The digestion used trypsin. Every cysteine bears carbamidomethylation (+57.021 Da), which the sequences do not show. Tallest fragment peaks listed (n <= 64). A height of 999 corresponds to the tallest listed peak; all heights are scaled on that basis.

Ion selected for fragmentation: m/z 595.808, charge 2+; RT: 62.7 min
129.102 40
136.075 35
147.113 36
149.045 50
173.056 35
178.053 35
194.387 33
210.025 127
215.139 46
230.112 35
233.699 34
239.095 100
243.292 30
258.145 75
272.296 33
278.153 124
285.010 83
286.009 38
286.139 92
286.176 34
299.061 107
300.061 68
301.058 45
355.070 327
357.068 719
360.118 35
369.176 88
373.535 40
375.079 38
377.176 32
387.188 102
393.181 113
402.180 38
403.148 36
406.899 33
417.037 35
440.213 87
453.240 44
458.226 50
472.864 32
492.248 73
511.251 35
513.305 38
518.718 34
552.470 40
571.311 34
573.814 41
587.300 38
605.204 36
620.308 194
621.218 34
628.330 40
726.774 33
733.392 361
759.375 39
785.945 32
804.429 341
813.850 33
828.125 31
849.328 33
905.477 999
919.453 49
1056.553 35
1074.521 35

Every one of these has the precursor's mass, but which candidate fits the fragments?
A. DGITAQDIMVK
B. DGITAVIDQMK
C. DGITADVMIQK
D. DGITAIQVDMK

Answer: D, DGITAIQVDMK. Number of matched b and y ions: 9 for A, 10 for B, 9 for C and 14 for D.

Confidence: 0.99
Annotation: y1-18 = 129.102 | y1 = 147.113 | b2 = 173.056 | int(IT) = 215.139 | a3 = 258.145 | y2 = 278.153 | b3 = 286.139 | int(ITA) = 286.176 | b4-18 = 369.176 | b4 = 387.188 | y3 = 393.181 | b5-18 = 440.213 | y8^2 = 453.240 | b5 = 458.226 | y4 = 492.248 | b6 = 571.311 | precursor-17^2 = 587.300 | y5 = 620.308 | y6 = 733.392 | y7 = 804.429 | y8 = 905.477